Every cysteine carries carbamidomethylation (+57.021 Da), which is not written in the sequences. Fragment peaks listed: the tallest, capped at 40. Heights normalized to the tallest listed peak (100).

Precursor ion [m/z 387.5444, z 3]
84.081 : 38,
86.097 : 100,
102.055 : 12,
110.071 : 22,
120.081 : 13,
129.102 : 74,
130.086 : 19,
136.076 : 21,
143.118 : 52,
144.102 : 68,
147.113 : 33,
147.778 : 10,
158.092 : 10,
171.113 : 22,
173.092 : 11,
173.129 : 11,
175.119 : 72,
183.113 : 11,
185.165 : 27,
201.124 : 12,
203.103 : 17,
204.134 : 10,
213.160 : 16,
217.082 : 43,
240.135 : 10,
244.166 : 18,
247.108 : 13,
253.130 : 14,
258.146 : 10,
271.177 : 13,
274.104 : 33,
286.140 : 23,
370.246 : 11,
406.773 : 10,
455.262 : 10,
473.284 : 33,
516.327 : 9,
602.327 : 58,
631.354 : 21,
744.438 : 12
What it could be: unknown

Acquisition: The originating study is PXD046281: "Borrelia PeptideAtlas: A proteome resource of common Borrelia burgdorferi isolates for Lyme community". The sample was prepared from Borreliella burgdorferi. The sample: run type: fraction series; strain: B31-5A4; extract: total proteome, high pH reversed-phase fractionation; fraction: fraction 5.